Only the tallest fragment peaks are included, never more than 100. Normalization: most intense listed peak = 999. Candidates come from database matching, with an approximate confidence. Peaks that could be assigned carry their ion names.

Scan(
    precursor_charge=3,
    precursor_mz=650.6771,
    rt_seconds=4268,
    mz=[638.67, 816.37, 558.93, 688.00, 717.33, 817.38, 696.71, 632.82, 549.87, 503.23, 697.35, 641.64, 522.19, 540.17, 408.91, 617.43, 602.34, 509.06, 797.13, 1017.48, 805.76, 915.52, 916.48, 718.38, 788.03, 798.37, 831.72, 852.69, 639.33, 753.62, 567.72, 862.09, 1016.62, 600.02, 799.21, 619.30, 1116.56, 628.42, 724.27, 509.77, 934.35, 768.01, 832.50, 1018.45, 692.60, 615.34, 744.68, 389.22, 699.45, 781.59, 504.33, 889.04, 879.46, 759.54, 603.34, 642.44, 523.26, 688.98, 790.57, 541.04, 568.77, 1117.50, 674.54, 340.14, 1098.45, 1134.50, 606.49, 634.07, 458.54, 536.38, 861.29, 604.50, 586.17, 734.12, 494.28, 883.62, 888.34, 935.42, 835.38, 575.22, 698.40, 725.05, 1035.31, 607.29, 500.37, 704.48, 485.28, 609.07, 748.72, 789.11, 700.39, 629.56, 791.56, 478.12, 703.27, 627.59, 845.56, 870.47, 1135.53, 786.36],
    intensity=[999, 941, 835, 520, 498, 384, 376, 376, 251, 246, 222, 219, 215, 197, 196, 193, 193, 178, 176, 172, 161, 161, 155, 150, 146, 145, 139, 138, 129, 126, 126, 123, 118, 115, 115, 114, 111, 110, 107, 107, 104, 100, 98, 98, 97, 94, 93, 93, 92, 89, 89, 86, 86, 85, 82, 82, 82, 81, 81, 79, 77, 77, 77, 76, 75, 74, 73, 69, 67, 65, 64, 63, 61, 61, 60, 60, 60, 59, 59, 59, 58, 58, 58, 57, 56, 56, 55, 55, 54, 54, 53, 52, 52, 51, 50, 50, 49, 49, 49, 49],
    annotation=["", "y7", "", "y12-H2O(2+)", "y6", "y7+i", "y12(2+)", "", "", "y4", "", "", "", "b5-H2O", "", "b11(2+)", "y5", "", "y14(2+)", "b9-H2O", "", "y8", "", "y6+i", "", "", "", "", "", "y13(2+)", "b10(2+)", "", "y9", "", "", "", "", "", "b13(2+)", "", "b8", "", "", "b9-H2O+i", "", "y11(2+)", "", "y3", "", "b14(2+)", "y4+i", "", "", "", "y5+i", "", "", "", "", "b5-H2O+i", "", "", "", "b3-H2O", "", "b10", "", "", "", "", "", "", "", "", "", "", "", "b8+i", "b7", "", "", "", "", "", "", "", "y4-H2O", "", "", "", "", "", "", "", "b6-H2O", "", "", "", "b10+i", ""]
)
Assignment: EVESLYNVTVVDVNTIR, 99%
Elemental formula: C85H140N22O30
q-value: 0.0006
Measured neutral mass: 1949.009 Da
Stretches of unproven order: E1-E3, T15-R17

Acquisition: Peptides were produced with trypsin as the protease. Mass spectrometer LTQ Orbitrap Velos, fragmentation CID. Fragments were measured at unit resolution, so match them within 0.5 m/z.